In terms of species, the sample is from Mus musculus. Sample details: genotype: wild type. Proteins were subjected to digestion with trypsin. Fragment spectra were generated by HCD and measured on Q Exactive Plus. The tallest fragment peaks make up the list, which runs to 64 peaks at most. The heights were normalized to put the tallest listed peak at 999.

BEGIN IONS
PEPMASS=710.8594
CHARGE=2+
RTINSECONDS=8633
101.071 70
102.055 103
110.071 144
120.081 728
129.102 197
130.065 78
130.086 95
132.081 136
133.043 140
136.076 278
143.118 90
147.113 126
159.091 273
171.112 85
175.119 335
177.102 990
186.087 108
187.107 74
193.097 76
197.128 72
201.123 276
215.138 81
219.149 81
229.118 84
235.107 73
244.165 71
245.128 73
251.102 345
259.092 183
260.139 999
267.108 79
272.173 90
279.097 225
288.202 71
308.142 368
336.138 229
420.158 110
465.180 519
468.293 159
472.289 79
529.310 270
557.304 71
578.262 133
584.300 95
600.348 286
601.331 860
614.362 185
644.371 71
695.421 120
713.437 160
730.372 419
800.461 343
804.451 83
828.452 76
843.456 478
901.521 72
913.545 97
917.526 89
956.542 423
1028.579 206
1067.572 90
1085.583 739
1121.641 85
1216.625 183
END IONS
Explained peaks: 102.06 is Imm-E; 120.08 is Imm-F; 175.12 is y1+; 177.10 is a1+; 201.12 is internal LS; 308.14 is a2+; 336.14 is b2+; 465.18 is b3+; 578.26 is b4+; 584.30 is y5-NH3+; 601.33 is y5+; 730.37 is y6+; 843.46 is y7+; 956.54 is y8+; 1067.57 is y9-H2O+; 1085.58 is y9+; 1216.63 is y10+
Call: (+57.02)-FMELLEPLSER (prob. 0.85) or something else (prob. 0.15)
PTMs: carbamidomethylation on the N-terminus
Elemental formula: C63H101N15O20S
Explained intensity: 50%
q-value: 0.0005
Protein match: Spectrin beta chain, non-erythrocytic 1 (Sptbn1, Q62261)
Observed mass: 1419.704 Da
Residues the ladder does not order: P7-E10